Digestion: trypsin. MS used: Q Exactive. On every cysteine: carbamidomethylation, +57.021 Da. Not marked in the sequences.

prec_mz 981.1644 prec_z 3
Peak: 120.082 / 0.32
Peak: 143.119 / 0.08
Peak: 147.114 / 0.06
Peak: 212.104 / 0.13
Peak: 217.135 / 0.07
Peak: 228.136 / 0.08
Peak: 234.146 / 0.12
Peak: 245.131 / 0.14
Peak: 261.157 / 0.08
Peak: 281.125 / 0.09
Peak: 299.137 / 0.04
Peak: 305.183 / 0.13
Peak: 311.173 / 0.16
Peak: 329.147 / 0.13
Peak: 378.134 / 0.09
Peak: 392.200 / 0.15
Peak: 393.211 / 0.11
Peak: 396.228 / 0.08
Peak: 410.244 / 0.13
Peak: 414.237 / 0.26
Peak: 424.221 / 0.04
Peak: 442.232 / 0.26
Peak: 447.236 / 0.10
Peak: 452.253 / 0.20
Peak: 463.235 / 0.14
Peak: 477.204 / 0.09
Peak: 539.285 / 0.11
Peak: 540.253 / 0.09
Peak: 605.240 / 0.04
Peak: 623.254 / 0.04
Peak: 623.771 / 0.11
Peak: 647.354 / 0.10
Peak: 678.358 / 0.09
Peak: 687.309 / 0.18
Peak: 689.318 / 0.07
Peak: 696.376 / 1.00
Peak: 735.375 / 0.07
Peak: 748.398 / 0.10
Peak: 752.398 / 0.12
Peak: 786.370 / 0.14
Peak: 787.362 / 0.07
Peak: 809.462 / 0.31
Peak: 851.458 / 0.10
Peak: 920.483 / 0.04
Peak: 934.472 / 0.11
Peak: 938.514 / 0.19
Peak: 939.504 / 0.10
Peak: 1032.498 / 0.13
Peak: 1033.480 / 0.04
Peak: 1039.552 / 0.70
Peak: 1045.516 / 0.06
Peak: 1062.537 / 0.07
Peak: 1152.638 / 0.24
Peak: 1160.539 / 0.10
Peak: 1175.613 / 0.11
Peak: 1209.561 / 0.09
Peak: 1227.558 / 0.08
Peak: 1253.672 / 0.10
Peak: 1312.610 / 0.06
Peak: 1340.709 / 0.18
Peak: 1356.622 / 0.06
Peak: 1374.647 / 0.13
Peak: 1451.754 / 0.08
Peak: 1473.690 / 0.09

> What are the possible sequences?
{"GLN[Deamidated]GVPNVVECSFVQSTITELPFFASK": 0.90}

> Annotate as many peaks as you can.
696.376 is y6+, 1039.552 is y9+, 120.082 is imm(F), 809.462 is y7+, 442.232 is b5+, 414.237 is a5+, 1152.638 is y10+, 452.253 is y4+, 938.514 is y8+, 1340.709 is y12+, 311.173 is int. VPN, 392.200 is int. PFF, 245.131 is int. PF, 463.235 is int. PFFA, 1374.647 is b13+, 305.183 is y3+, 212.104 is int. PN, 410.244 is int. VPNV, 234.146 is y2+, 752.398 is b8+, 539.285 is b6+, 1253.672 is y11+, 851.458 is b9+, 678.358 is y6-H2O+, 1209.561 is b12-H2O+, 228.136 is int. VQ, 1451.754 is y13-NH3+, 143.119 is a2+, 1227.558 is b12+, 396.228 is y7-H2O++, 735.375 is b8-NH3+, 217.135 is int. PF-CO, 147.114 is y1+, 1356.622 is b13-H2O+, 920.483 is y8-H2O+, 424.221 is b5-H2O+

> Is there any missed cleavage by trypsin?
No, none.